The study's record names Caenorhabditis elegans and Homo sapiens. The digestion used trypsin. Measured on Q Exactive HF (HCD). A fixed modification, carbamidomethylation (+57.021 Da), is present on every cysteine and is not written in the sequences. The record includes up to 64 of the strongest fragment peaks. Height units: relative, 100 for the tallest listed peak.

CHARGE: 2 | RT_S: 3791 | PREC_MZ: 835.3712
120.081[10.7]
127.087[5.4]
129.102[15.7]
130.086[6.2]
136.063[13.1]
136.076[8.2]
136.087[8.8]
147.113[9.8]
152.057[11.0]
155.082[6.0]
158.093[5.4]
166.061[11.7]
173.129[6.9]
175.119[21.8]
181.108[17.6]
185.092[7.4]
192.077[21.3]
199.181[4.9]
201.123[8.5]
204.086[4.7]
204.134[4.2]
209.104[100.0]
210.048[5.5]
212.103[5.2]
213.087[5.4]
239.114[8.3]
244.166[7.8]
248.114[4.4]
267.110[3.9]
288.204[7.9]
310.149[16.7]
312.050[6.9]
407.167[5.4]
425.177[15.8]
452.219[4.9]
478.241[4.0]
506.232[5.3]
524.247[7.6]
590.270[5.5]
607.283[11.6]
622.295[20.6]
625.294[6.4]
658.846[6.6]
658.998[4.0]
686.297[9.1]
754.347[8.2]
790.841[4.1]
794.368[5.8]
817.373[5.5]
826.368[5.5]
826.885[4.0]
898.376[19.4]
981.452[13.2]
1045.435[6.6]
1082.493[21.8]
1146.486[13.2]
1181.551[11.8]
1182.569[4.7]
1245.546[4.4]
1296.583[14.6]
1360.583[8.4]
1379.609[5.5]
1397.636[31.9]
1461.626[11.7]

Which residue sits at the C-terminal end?
Arginine, symbol R.

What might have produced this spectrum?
{"AHTDVTFPDM(ox)SNYR": "very high"}

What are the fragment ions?
mz,ion
120.08,F immonium
136.08,Y immonium
158.09,y1-NH3
173.13,VT-CO internal
175.12,y1
181.11,a2
185.09,PD-CO internal
201.12,VT internal
209.10,b2
213.09,PD internal
239.11,HT internal
310.15,b3
407.17,b4-H2O
425.18,b4
452.22,y3
506.23,b5-H2O
524.25,b5
607.28,b6-H2O
622.30,y5-CH4SO
625.29,b6
686.30,y5
754.35,b7-H2O
790.84,y13-H2O 2+
826.37,p-H2O 2+
898.38,y7
1045.44,y8
1082.49,y9-CH4SO
1146.49,y9
1181.55,y10-CH4SO
1245.55,y10
1296.58,y11-CH4SO
1360.58,y11
1397.64,y12-CH4SO
1461.63,y12

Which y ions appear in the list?
y1, y3, y5, y7, y8, y9, y10, y11 and y12.

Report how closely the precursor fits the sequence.
Expected m/z 835.3674; deviation +4.6 ppm.